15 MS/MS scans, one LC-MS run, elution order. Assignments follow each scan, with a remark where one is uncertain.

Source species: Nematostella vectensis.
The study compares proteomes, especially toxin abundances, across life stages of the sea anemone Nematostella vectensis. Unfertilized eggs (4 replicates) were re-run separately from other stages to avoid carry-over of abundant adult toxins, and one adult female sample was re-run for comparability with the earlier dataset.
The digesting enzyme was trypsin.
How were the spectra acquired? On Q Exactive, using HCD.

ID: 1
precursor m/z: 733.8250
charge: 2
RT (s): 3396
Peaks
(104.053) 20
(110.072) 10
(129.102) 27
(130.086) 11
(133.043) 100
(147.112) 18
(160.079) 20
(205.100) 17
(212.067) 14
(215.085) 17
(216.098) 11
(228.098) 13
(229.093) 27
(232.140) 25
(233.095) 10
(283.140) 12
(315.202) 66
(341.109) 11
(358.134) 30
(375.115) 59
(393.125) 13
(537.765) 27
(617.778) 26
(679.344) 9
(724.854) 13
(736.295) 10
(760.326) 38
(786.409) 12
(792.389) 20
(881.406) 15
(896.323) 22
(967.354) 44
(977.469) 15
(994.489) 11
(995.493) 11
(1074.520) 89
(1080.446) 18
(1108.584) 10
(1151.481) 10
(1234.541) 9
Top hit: MTC(+57.02)PGQTNFDPAK
How sure: firm
Chemical formula: C61H95N17O21S2 | Bonds covered: 6 of 12 | Termini: one end was not made by the enzyme
Identified fragments: [(133.043, "Imm-C(cam)"), (1074.520, "y10"), (315.202, "y3"), (375.115, "b3-H2O"), (129.102, "y1-H2O"), (537.765, "y10^2"), (617.778, "y11^2"), (792.389, "y7"), (104.053, "Imm-M"), (147.112, "y1"), (205.100, "a2"), (215.085, "b2-H2O"), (977.469, "y9"), (393.125, "b3"), (283.140, "internal PGQ"), (130.086, "y1-NH3"), (216.098, "internal TN"), (233.095, "b2"), (1234.541, "y11")]

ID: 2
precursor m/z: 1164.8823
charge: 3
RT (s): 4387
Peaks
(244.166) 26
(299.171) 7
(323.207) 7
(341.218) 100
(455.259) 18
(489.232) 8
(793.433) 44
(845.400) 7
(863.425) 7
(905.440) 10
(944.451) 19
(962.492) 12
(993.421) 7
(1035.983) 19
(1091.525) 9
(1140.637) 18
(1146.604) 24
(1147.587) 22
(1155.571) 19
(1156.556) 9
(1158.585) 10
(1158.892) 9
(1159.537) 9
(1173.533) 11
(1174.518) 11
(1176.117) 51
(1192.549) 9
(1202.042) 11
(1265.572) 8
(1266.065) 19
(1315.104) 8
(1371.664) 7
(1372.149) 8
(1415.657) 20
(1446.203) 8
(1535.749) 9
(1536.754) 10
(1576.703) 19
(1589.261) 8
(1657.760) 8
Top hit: STKGDNFLVETNDGQEVEINKNDTEQMNPPK at M+1
How sure: good
Chemical formula: C145H231N41O57S | Bonds covered: 13 of 30
Identified fragments: [(341.218, "y3"), (244.166, "y2"), (1415.657, "y12"), (1266.065, "b23-NH3^2"), (1035.983, "y18^2"), (944.451, "y8"), (455.259, "y4"), (962.492, "b9"), (1173.533, "y10"), (1091.525, "b10"), (1192.549, "y21-NH3^2"), (489.232, "b5"), (1265.572, "y22^2"), (1315.104, "y23^2"), (1657.760, "y14"), (323.207, "y3-H2O"), (299.171, "b3-H2O"), (1371.664, "y24^2"), (863.425, "b8")]

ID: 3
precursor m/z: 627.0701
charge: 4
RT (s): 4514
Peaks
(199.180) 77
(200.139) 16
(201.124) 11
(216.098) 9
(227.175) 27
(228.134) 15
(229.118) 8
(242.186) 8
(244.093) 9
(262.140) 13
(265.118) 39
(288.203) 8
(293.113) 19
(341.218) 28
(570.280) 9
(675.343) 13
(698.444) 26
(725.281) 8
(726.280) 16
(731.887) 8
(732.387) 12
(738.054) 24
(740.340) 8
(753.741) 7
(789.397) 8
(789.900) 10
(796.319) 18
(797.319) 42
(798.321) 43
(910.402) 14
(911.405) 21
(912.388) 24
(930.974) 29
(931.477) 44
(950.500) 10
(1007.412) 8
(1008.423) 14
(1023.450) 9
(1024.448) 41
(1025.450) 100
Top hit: YEAEGEKHETDEFLKPIIIDK at M+1
How sure: tentative
Identified fragments: [(265.118, "a2"), (341.218, "y6-NH3^2"), (698.444, "y6"), (738.054, "y19^3"), (293.113, "b2"), (262.140, "y2")]

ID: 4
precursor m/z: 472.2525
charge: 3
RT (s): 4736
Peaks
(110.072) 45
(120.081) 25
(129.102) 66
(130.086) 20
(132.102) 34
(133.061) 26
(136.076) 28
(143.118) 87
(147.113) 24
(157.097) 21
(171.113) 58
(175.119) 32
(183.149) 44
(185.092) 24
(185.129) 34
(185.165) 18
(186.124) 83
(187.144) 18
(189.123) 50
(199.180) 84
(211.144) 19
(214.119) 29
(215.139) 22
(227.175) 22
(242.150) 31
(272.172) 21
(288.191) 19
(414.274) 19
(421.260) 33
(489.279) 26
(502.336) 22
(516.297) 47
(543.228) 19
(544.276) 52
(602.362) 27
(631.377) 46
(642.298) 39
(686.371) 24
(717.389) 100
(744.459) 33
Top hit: NVIPSLEETFHK at M+1
How sure: tentative
Identified fragments: [(186.124, "a2"), (129.102, "y1-H2O"), (544.276, "y9^2"), (110.072, "Imm-H"), (214.119, "b2"), (120.081, "Imm-F"), (147.113, "y1"), (130.086, "y1-NH3")]

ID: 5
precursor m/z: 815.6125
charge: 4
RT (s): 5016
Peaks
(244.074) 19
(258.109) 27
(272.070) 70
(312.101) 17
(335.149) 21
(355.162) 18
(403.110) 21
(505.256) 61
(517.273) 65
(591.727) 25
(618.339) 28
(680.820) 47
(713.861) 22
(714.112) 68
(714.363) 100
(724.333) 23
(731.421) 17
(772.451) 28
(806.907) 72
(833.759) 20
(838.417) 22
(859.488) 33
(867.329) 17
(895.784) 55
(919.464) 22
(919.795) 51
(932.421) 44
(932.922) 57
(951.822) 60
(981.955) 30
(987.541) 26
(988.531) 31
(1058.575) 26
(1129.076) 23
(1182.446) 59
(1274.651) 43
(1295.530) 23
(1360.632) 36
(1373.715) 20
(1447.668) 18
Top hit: YRDC(+57.02)GSQEGEIVGMDISPC(+57.02)DSEPC(+57.02)VLKR at M+2
How sure: good
Chemical formula: C132H213N39O49S4 | Bonds covered: 7 of 27
Identified fragments: [(1182.446, "b10"), (932.922, "y16^2 M+1"), (680.820, "y11^2"), (932.421, "y16^2"), (1360.632, "y11"), (988.531, "y8"), (981.955, "y17^2"), (772.451, "y6"), (591.727, "b10^2"), (1295.530, "b11"), (724.333, "y12^2"), (1447.668, "y12")]

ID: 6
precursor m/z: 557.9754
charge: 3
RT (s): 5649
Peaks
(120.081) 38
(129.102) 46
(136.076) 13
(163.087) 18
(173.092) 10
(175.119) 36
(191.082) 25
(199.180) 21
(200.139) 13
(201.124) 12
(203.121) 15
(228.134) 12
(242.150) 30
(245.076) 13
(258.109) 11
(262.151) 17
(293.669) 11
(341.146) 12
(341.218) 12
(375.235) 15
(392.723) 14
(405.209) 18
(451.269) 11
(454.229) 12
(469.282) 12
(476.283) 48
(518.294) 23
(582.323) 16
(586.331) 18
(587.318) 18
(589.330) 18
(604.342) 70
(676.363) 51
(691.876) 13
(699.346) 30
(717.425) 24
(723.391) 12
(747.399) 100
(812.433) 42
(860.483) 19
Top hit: QVLQLDEQIQTLSR at M+1
How sure: firm
Chemical formula: C71H123N21O25 | Bonds covered: 8 of 13
Identified fragments: [(604.342, "y5"), (476.283, "y4"), (175.119, "y1"), (717.425, "y6"), (587.318, "y5-NH3"), (586.331, "y5-H2O"), (262.151, "y2"), (375.235, "y3"), (200.139, "a2"), (228.134, "b2"), (341.218, "b3"), (293.669, "y5-H2O^2"), (451.269, "b4-H2O")]

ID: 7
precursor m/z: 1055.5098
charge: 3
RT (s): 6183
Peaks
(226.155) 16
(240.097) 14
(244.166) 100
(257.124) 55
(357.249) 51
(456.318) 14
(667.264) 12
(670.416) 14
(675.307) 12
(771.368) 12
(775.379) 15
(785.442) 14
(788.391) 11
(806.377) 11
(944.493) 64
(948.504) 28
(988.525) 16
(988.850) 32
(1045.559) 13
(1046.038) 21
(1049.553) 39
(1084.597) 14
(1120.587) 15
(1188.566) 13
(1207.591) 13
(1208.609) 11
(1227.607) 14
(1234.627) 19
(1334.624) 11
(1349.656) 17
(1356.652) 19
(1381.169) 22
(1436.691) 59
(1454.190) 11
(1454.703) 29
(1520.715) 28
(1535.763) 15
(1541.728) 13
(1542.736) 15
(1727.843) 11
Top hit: NAAFGDVLRPADEGGASVSDNATYDDVVLPK at M+1
How sure: firm
Chemical formula: C136H211N37O50 | Bonds covered: 19 of 30
Identified fragments: [(244.166, "y2"), (944.493, "b9"), (1436.691, "y13"), (257.124, "b3"), (357.249, "y3"), (1049.553, "y9"), (1454.703, "y28^2 M+1"), (948.504, "y8"), (1356.652, "b13"), (1234.627, "y11"), (1349.656, "y12"), (226.155, "y2-H2O"), (1120.587, "y10"), (1535.763, "y14"), (1542.736, "b16 M+1"), (1227.607, "b12"), (456.318, "y4"), (785.442, "y7"), (670.416, "y6"), (240.097, "b3-NH3"), (1541.728, "b16"), (1188.566, "y23^2"), (771.368, "b16^2"), (675.307, "b7"), (806.377, "b17-NH3^2"), (1454.190, "y28^2"), (1727.843, "b18"), (788.391, "b8")]

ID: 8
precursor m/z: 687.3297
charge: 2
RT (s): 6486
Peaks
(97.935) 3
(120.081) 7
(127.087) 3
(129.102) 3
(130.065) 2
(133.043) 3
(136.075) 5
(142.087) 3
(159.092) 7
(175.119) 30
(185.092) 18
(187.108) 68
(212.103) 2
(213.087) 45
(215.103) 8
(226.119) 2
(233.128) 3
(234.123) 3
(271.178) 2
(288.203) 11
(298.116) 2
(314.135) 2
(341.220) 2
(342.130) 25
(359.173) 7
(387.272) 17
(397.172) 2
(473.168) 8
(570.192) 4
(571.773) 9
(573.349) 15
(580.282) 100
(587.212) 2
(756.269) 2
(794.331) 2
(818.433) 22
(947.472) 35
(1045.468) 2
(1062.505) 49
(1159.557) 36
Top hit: DVPDEMNWVIR
How sure: firm
Chemical formula: C60H92N16O19S | Bonds covered: 8 of 10 | Termini: one end was not made by the enzyme
Identified fragments: [(580.282, "y9^2"), (187.108, "a2"), (1062.505, "y8"), (213.087, "internal PD"), (1159.557, "y9"), (947.472, "y7"), (175.119, "y1"), (342.130, "internal PDE"), (818.433, "y6"), (185.092, "internal PD-CO"), (387.272, "y3"), (573.349, "y4"), (288.203, "y2"), (571.773, "y9-NH3^2"), (473.168, "internal PDEM"), (215.103, "b2"), (159.092, "Imm-W"), (587.212, "internal PDEMN"), (1045.468, "y8-NH3"), (271.178, "y2-NH3")]

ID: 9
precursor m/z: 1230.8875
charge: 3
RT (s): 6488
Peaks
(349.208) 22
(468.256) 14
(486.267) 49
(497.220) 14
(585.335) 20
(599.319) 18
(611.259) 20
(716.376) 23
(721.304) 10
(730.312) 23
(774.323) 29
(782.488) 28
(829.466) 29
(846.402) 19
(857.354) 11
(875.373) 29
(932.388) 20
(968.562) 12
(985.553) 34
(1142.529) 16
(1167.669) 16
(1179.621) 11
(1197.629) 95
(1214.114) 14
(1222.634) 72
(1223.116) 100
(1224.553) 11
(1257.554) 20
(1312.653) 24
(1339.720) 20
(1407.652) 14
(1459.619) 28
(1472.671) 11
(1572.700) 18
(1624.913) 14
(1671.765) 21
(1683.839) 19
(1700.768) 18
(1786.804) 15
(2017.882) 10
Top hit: MVEHNYTGPLDSDIVDAMNNC(+57.02)DPDGVLMVHTTK at M+2
How sure: firm
Chemical formula: C154H242N42O55S4 | Bonds covered: 21 of 32
Identified fragments: [(1197.629, "y11"), (486.267, "y4"), (985.553, "y9"), (875.373, "b7"), (829.466, "y7"), (774.323, "b6"), (1459.619, "b13"), (1312.653, "y12"), (716.376, "y6"), (730.312, "b13^2"), (349.208, "y3"), (1671.765, "b15"), (611.259, "b5"), (932.388, "b8"), (1257.554, "b11"), (585.335, "y5"), (1700.768, "y15"), (1572.700, "b14"), (599.319, "y11^2"), (1142.529, "b10"), (1786.804, "b16"), (1407.652, "y26^2"), (468.256, "y4-H2O"), (497.220, "b4"), (1179.621, "y11-H2O"), (1472.671, "y13"), (1224.553, "precursor-NH3^3"), (857.354, "b7-H2O"), (2017.882, "y18"), (721.304, "b13-H2O^2")]

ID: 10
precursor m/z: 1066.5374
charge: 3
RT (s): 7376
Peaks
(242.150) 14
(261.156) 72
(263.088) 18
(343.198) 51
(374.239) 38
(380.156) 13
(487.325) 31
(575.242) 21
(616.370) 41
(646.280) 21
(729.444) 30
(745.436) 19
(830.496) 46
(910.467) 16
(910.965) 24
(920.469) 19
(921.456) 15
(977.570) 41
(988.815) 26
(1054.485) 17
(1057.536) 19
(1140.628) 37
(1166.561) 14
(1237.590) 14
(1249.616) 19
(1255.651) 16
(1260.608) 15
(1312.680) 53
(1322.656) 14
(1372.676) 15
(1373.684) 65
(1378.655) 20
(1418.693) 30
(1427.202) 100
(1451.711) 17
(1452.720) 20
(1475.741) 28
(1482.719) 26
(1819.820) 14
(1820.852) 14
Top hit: TIQPNGLLLHGSSSGEEYGDYFTIELIGGK at M+2
How sure: good
Chemical formula: C143H219N35O48 | Bonds covered: 12 of 29
Identified fragments: [(1427.202, "y27^2"), (261.156, "y3"), (1312.680, "y12"), (343.198, "b3"), (830.496, "y8"), (977.570, "y9"), (616.370, "y6"), (374.239, "y4"), (1140.628, "y10"), (487.325, "y5"), (1418.693, "y27-NH3^2"), (729.444, "y7"), (1475.741, "y13"), (1482.719, "y28-NH3^2"), (1255.651, "y11"), (242.150, "internal IQ")]

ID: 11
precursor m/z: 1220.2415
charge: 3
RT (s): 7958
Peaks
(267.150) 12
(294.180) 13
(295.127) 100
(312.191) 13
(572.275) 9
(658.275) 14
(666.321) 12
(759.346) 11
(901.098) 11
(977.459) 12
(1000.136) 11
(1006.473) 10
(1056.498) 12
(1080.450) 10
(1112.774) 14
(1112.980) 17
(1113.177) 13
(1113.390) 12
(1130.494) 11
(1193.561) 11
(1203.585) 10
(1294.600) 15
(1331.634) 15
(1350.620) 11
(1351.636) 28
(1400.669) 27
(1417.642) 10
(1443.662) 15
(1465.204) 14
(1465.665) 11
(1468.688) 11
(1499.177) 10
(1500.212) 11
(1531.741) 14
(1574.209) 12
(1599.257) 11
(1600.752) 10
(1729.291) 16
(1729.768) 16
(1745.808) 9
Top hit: SIPTLMEWNTTKEPLGDEQ(+0.98)C(+57.02)QKAELVESFFE at M+1
How sure: speculative
Could also be: SIPTLMEWNTTKEPLGDEQC(+57.02)Q(+0.98)KAELVESFFE at M+1 [speculative]; SIPTLMEWN(+0.98)TTKEPLGDEQC(+57.02)QKAELVESFFE at M+1 [speculative]
Identified fragments (top candidate): [(295.127, "y2"), (1729.291, "y29^2"), (1294.600, "b22^2"), (1443.662, "y24^2"), (1531.741, "b13"), (658.275, "y5"), (312.191, "internal IPT"), (294.180, "internal IPT-H2O"), (1350.620, "y23^2"), (1468.688, "y12-H2O"), (1499.177, "y25-H2O^2"), (572.275, "internal PTLME")]

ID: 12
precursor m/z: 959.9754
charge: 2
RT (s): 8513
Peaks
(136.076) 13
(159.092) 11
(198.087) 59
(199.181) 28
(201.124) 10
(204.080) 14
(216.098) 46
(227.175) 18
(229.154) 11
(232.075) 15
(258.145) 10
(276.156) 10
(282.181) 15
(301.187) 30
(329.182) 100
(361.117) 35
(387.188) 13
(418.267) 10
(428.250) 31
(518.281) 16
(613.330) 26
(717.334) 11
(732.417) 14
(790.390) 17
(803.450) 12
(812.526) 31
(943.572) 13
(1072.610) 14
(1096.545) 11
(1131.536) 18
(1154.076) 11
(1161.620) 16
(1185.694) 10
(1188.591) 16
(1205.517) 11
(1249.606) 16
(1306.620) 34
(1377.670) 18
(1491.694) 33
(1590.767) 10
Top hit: (+43.01)-TALVNAGGEEMATLLEEK
How sure: good
Chemical formula: C80H135N21O31S | Bonds covered: 9 of 17
Identified fragments: [(329.182, "b3"), (198.087, "b2-H2O"), (216.098, "b2"), (1306.620, "y12"), (1491.694, "y14"), (428.250, "b4"), (301.187, "a3"), (199.181, "internal LL-CO"), (613.330, "b6"), (227.175, "internal LL"), (1249.606, "y11"), (518.281, "y4"), (732.417, "y6"), (387.188, "y3-H2O"), (803.450, "y7"), (258.145, "y2-H2O"), (1590.767, "y15"), (276.156, "y2")]

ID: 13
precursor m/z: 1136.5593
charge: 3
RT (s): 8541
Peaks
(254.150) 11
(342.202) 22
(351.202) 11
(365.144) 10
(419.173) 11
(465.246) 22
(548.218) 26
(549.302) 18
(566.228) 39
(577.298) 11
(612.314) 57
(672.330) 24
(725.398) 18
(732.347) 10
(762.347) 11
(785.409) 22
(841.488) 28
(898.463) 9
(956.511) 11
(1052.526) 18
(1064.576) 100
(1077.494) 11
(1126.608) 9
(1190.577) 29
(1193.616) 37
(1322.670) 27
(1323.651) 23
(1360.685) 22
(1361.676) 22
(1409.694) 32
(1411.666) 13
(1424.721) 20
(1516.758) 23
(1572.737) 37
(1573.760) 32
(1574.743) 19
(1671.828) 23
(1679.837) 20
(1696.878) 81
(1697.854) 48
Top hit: MAESFPVSATNTQVATVVYSEEPELIFNFGK at M+2
How sure: good
Chemical formula: C154H233N35O50S | Bonds covered: 11 of 30
Identified fragments: [(1064.576, "y9"), (612.314, "y5"), (566.228, "b5"), (1193.616, "y10"), (1409.694, "y12"), (1322.670, "y11"), (548.218, "b5-H2O"), (1671.828, "y14"), (465.246, "y4"), (725.398, "y6"), (351.202, "y3"), (762.347, "b7")]

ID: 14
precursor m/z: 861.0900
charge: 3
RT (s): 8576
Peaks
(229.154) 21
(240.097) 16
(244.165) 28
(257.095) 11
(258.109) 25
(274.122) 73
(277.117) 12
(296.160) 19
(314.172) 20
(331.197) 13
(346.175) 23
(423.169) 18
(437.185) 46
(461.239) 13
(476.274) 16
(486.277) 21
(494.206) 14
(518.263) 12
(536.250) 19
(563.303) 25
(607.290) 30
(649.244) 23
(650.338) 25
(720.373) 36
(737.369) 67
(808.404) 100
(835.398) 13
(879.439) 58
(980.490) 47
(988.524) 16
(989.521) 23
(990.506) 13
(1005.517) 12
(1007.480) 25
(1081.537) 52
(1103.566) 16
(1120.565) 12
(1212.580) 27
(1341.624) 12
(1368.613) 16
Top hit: ELAAQAAAEFLSEELSEQQFGSPK at M+1
How sure: tentative
Identified fragments: [(244.165, "y2"), (1007.480, "y9"), (314.172, "b3"), (296.160, "b3-H2O"), (331.197, "y3"), (518.263, "y5-NH3"), (1120.565, "y10")]

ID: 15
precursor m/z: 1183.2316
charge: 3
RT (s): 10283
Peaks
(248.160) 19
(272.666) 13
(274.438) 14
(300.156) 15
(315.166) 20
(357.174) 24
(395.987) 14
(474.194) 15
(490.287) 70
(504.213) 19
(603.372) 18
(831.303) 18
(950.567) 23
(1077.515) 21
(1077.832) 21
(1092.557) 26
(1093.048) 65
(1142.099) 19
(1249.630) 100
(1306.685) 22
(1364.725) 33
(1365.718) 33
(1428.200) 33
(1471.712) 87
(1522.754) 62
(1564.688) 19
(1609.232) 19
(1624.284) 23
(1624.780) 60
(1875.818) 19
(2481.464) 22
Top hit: DALGM(+15.99)TSDEISQVFDEWNKGELDSFLIEITK at M+1
How sure: good
Chemical formula: C156H240N36O56S | Bonds covered: 13 of 30
Identified fragments: [(1249.630, "y21^2"), (1471.712, "y25^2"), (490.287, "y4"), (1624.780, "y28^2 M+1"), (1365.718, "y12 M+1"), (1364.725, "y12"), (1428.200, "y24^2"), (1092.557, "y18^2"), (357.174, "b4"), (950.567, "y8"), (1624.284, "y28^2"), (315.166, "internal SQV"), (504.213, "b5"), (248.160, "y2"), (1142.099, "y19^2"), (603.372, "y5"), (300.156, "b3")]